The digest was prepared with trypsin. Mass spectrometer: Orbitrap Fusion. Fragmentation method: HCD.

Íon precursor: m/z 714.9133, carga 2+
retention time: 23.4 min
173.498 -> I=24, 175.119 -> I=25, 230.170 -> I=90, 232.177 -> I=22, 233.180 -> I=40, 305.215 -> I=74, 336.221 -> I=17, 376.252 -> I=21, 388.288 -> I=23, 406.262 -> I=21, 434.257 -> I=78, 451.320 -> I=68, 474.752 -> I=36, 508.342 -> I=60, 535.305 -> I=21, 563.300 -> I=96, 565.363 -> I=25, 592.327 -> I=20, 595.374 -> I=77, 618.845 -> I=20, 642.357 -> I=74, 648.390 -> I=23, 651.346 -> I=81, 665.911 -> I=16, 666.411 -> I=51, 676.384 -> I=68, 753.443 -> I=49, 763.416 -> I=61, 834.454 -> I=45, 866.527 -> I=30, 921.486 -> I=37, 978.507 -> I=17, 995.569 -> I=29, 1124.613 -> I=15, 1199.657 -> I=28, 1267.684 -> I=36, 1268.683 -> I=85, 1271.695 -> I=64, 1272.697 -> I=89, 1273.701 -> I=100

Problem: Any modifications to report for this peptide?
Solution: Yes, namely a TMTpro tag on the N-terminus and a TMTpro tag on K8.

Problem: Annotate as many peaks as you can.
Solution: 451.320 (y1 +K(tmtpro)), 508.342 (y2 +G), 595.374 (y3 +S), 666.411 (y4 +A), 753.443 (y5 +S), 866.527 (y6 +L), 995.569 (y7 +E), 434.257 (b1 +(tmtpro)-E), 563.300 (b2 +E), 676.384 (b3 +L), 763.416 (b4 +S), 834.454 (b5 +A), 921.486 (b6 +S), 978.507 (b7 +G), 406.262 (a1), 535.305 (a2), 648.390 (a3), 305.215 (tag ion)

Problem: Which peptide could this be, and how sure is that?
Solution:
* (tmtpro)-EELSASGK(tmtpro) | 99%

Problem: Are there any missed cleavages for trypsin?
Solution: No, none.

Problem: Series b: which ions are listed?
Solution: b1, b2, b3, b4, b5, b6 and b7.

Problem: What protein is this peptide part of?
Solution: Apoptosis-inducing factor 3 (Aifm3, D3ZF03), residues 27 to 34; number of other genes with the same peptide: 1.